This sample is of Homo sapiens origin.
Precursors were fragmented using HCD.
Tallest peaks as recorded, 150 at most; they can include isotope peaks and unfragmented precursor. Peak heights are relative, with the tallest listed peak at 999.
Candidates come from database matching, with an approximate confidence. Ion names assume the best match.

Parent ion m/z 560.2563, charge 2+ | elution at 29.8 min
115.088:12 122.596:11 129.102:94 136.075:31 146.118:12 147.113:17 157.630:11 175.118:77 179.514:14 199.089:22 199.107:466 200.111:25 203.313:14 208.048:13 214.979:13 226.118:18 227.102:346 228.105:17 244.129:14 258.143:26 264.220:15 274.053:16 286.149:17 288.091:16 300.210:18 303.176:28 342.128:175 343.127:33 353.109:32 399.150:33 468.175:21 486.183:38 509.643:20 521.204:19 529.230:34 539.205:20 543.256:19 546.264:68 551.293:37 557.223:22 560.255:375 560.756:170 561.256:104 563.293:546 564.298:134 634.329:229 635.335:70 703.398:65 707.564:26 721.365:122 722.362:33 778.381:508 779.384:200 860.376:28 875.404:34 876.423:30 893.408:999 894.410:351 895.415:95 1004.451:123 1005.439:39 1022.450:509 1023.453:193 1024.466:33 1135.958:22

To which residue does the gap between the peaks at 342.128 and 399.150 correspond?
The gap equals 57.022 and corresponds to glycine (G), which has a residue mass of 57.021.

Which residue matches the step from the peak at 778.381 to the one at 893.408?
gap=115.027; residue=aspartate (D); residue mass=115.027

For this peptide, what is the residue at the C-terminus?
R (arginine).

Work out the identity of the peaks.
ion	m/z
Imm-Y	136.08
y1	175.12
a2	199.11
a2 13C	200.11
b2	227.10
b2 13C	228.11
y3-NH3	286.15
y3	303.18
b3	342.13
b4	399.15
b5-H2O	468.18
b5	486.18
b6-H2O	539.21
y5-NH3	546.26
b6	557.22
prec(2+)	560.26
prec(2+) 13C	560.76
prec(2+) 13C2	561.26
y5	563.29
y5 13C	564.30
y6	634.33
y6 13C	635.34
y7	721.37
y7 13C	722.36
y8	778.38
y8 13C	779.38
y9-H2O	875.40
y9	893.41
y9 13C	894.41
y9 13C2	895.42
y10	1022.45
y10 13C	1023.45

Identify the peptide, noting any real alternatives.
PEDGSAPYGAR [99%]

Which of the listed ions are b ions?
b2, b3, b4, b5 and b6.

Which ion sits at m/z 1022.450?
m/z 1022.450, ion y10, the last 10 residues (EDGSAPYGAR), charge 1+.

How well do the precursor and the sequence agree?
The computed m/z is 560.2569; the error is therefore -1.1 ppm.